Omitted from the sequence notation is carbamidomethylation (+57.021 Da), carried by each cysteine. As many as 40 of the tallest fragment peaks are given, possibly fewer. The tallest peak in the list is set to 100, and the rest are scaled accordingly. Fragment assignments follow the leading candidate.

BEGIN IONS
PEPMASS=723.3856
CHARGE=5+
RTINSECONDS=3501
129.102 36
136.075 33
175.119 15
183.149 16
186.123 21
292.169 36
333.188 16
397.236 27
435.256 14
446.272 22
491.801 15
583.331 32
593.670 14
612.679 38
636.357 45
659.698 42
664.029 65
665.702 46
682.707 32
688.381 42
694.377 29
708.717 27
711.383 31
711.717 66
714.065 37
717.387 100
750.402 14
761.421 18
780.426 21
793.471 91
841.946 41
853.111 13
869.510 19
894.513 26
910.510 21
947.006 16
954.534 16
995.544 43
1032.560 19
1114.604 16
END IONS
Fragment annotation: 175.119 [y1 +R], 333.188 [y3 +SA], 446.272 [y4 +I], 583.331 [y5 +H], 292.169 [y5^2+], 793.471 [y7 +PL], 397.236 [y7^2+], 894.513 [y8 +T], 1114.604 [y10 +GY], 869.510 [b8], 435.256 [b8^2+], 491.801 [b9^2+ +L], 954.534 [b17-H2O^2+], 136.075 [immonium Y]
Peptide call: LGKTEIVQLLLQHM[Oxidation]AHPDAATTNGYTPLHISAR (prob. 90%)
Modified residues: oxidation on M14 | Chemical formula: C159H258N46O48S | Theoretical neutral mass: 3611.8882 Da | Precursor mass error: +0.9 ppm | Intensity explained: 30% | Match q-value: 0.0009 | Protein: Ankyrin-2 (ANK2, Q01484) | Location: 507-539 | Protein's organism: Homo sapiens | Measured neutral mass: 3611.892 Da | Residues the ladder does not order: L1-Q8, L10-N23, G24-Y25, P27-L28, S31-A32

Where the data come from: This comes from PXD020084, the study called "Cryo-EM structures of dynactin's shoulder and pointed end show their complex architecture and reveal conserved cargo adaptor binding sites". Species sampled: Homo sapiens. The sample: run type: fraction series; material: purified dynactin complex from brain; treatment: BS3 crosslinking; dose: 1.5 mM BS3; time: 2 hours crosslinking at 4 °C; extract: strong cation exchange crosslink enrichment; fraction: SCX fractions 22-23. Proteolytic enzyme: trypsin. Mass spectrometer: Orbitrap Fusion Lumos.